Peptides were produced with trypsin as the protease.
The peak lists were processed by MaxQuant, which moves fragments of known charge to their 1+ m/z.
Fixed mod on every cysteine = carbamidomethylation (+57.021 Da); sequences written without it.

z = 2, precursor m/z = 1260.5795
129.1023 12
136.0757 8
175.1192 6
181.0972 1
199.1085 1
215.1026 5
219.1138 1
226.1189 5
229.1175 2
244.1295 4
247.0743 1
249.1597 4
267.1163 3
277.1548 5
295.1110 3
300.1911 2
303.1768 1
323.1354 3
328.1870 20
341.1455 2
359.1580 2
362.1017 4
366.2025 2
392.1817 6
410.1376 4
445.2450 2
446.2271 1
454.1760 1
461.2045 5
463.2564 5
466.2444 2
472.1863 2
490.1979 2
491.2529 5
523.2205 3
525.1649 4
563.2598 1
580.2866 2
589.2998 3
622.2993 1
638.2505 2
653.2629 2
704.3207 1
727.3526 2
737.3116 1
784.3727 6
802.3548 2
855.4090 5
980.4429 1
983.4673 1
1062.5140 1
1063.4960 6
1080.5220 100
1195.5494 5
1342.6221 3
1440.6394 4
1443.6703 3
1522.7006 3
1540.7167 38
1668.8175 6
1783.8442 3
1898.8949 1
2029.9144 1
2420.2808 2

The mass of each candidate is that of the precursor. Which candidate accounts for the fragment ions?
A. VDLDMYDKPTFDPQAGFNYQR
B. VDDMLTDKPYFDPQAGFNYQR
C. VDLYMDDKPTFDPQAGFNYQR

VDLYMDDKPTFDPQAGFNYQR, listed as C. b and y ions with a match: 20 for A, 13 for B and 23 for C.

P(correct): 99%
Peak assignments: {"y9": 1080.5220, "y13": 1540.7167, "b3": 328.1870, "Y immonium": 136.0757, "int. DLY": 392.1817, "y9-NH3": 1063.4960, "y14": 1668.8175, "y6": 784.3727, "y1": 175.1192, "a4": 463.2564, "y10": 1195.5494, "y7": 855.4090, "int. PTFD": 461.2045, "b4": 491.2529, "int. LY": 277.1548, "b2": 215.1026, "int. PQ": 226.1189, "int. DK": 244.1295, "b12": 1440.6394, "int. YMD": 410.1376, "int. LY-CO": 249.1597, "int. YMDD": 525.1649, "int. MDD": 362.1017, "int. YM-CO": 267.1163, "y13-H2O": 1522.7006, "y12": 1443.6703, "y15": 1783.8442, "int. YM": 295.1110, "int. DLYM": 523.2205, "y11": 1342.6221, "int. MDDK": 490.1979, "y4": 580.2866, "int. DPQ": 341.1455, "int. DDK": 359.1580, "y3": 466.2444, "int. DL": 229.1175, "y5": 727.3526, "a3": 300.1911, "y2": 303.1768, "y17": 2029.9144, "b8": 980.4429, "y8": 983.4673, "b6": 737.3116, "int. PT": 199.1085, "y4-NH3": 563.2598, "b5": 622.2993, "int. MD": 247.0743, "int. PT-H2O": 181.0972}